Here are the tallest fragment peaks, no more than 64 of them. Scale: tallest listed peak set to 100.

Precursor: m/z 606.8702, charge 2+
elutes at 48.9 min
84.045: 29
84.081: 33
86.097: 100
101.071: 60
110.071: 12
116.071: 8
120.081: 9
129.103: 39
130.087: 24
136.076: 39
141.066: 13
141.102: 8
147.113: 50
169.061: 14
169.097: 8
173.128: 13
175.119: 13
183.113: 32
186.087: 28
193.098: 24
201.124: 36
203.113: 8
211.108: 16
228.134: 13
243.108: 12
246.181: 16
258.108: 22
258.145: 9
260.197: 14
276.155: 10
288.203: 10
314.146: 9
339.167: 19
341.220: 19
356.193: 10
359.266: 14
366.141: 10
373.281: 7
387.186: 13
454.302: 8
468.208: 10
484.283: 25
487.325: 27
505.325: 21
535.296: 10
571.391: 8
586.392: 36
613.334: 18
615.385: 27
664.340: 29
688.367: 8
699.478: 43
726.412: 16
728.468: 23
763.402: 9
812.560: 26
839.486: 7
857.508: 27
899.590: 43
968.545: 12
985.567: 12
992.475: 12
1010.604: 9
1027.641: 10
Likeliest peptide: ANQSLLVQIVK
Confidence in the match: 99%
Formula: C54H97N15O16; Explained intensity: 51%; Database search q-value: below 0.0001; Measured neutral mass: 1211.726 Da
Fragment matches:
84.045: 29 imm. Q-NH3
84.081: 33 imm. K-NH3
86.097: 100 imm. L/I
101.071: 60 imm. Q
110.071: 12 ?
116.071: 8 ?
120.081: 9 ?
129.103: 39 y1-H2O
130.087: 24 y1-NH3
136.076: 39 ?
141.066: 13 ?
141.102: 8 ?
147.113: 50 y1
169.061: 14 b2-NH3
169.097: 8 ?
173.128: 13 ?
175.119: 13 ?
183.113: 32 ?
186.087: 28 b2
193.098: 24 ?
201.124: 36 ?
203.113: 8 ?
211.108: 16 ?
228.134: 13 ?
243.108: 12 ?
246.181: 16 y2
258.108: 22 ?
258.145: 9 ?
260.197: 14 ?
276.155: 10 ?
288.203: 10 ?
314.146: 9 b3
339.167: 19 ?
341.220: 19 internal-LVQ
356.193: 10 ?
359.266: 14 y3
366.141: 10 ?
373.281: 7 ?
387.186: 13 ?
454.302: 8 internal-LLVQ
468.208: 10 ?
484.283: 25 ?
487.325: 27 y4
505.325: 21 y9-H2O²⁺
535.296: 10 ?
571.391: 8 ?
586.392: 36 y5
613.334: 18 ?
615.385: 27 ?
664.340: 29 ?
688.367: 8 ?
699.478: 43 y6
726.412: 16 b7
728.468: 23 ?
763.402: 9 ?
812.560: 26 y7
839.486: 7 ?
857.508: 27 ?
899.590: 43 y8
968.545: 12 ?
985.567: 12 ?
992.475: 12 ?
1010.604: 9 ?
1027.641: 10 ?
Another precursor seems to contribute: EVQEINQLLK [z=2] - y2 260.197, y3 373.281, y5 615.385, y6 728.468, y7 857.508, y8 985.567

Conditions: The specimen is from Maribacter sp. MAR_2009_72. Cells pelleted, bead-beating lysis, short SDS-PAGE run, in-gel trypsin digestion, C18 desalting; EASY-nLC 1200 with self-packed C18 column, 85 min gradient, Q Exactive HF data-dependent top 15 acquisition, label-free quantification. Conditions of this sample: strain: MAR_2009_72 (DSM 29384); material: cells; medium: HaHa_100V with 0.3 g/L casamino acids; treatment: galactose; dose: 2 g/L; time: harvest at OD600 0.25. Protease: trypsin. Mass spectrometer: Q Exactive HF. Fragmentation method: HCD.